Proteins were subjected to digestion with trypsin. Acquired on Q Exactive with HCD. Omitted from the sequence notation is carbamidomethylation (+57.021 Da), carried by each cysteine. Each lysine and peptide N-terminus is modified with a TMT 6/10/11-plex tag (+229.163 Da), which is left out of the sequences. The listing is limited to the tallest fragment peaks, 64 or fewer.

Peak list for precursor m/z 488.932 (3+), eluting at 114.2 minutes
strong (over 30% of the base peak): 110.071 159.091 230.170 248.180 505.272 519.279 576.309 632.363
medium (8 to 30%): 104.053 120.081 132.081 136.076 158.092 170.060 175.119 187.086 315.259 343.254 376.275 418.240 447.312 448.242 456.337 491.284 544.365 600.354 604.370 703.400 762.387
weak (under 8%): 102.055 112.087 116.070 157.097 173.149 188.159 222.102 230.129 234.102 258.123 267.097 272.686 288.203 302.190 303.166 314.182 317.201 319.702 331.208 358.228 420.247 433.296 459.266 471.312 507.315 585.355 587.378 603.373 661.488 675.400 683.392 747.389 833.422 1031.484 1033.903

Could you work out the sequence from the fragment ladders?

The precursor is at m/z 488.932, its charge is 3+, and its neutral mass is 1463.774 Da.

y series, reading in from the C-terminus, initial value water plus a proton (19.018):
y1 175.119: +156.101 = R
y ion 331.208: +156.089 = tentatively R, or G + V, order unknown
y ion 418.240: +87.032 = S
y ion 505.272: +87.032 = S
y ion 576.309: +71.037 = A
y ion 762.387: +186.078 = W
y ion 833.422: +71.035 = A
From the last y ion to the intact peptide (MH+): 631.36 = an unresolved gap

The b ions, taken from the N-terminus, build up from a proton (1.007):
b1 317.201: +316.194 = S with the terminal +229.16
b2 448.242: +131.041 = M
b3 519.279: +71.037 = A
b4 632.363: +113.084 = L/I
b5 703.400: +71.037 = A

Together the steps give SMALAWASS{156.089}R, with each open stretch written as its mass. Any L could be I.

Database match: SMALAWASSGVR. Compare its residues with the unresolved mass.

156.089 Da is GV, whose residues add up to 156.090.
Whole peptide: calculated 1463.776 Da, measured 1463.774.

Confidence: secure
Assigned peaks: 175.119 y1 | 331.208 y3 | 418.240 y4 | 505.272 y5 | 576.309 y6 | 762.387 y7 | 833.422 y8 | 317.201 b1 | 448.242 b2 | 519.279 b3 | 632.363 b4 | 703.400 b5 | 158.092 y1-NH3 | 314.182 y3-NH3 | 420.247 a2 | 491.284 a3 | 604.370 a4 | 675.400 a5 | 157.097 int. GV | 230.129 int. AW-CO | 258.123 int. AW | 104.053 imm M | 112.087 imm R-NH3 | 159.091 imm W | 230.170 intact tag